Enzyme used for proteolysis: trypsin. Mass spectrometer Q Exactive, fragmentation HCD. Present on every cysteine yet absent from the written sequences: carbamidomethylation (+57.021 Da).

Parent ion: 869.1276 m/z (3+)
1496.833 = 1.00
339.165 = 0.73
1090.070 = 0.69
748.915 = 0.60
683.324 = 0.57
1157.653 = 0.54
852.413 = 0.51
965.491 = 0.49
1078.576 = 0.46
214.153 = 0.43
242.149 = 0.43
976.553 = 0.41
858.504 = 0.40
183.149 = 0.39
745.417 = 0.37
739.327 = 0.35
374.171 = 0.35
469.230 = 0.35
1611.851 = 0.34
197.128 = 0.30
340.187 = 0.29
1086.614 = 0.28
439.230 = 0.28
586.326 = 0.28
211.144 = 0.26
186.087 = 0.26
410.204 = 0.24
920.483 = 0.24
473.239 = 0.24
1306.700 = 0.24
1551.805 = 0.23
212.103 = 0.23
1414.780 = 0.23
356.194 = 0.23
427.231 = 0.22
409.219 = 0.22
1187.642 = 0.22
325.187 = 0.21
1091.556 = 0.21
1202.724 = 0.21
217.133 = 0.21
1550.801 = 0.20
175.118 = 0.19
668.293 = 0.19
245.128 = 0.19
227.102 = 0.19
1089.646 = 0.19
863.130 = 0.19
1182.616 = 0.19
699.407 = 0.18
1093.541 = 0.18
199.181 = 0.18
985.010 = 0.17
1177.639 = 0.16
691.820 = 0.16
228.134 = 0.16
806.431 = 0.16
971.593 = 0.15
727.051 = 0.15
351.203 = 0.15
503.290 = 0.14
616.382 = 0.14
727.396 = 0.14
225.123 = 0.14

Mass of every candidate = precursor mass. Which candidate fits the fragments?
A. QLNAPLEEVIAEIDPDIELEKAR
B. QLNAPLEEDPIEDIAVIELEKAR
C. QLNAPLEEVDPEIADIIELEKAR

Answer: C
b and y ions with a match: 14 for A, 12 for B and 19 for C.

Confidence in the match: 0.99
Annotated peaks: 1496.83 (y13), 339.17 (b3-NH3), 1090.07 (y19(2+)), 748.92 (y13(2+)), 683.32 (internal PLEEVD), 1157.65 (y10), 214.15 (a2), 242.15 (b2), 858.50 (y7), 183.15 (internal PL-CO), 745.42 (y6), 469.23 (internal PLEE), 1611.85 (y14), 340.19 (internal PLE), 1086.61 (y9), 211.14 (internal PL), 186.09 (internal NA), 410.20 (b4-NH3), 920.48 (y16(2+)), 356.19 (b3), 427.23 (b4), 409.22 (b4-H2O), 175.12 (y1), 227.10 (internal PE), 863.13 (parent-H2O(3+)), 1182.62 (y21(2+)), 985.01 (y17(2+)), 228.13 (internal LN), 806.43 (y14(2+)), 971.59 (y8), 503.29 (y4), 616.38 (y5), 225.12 (b2-NH3)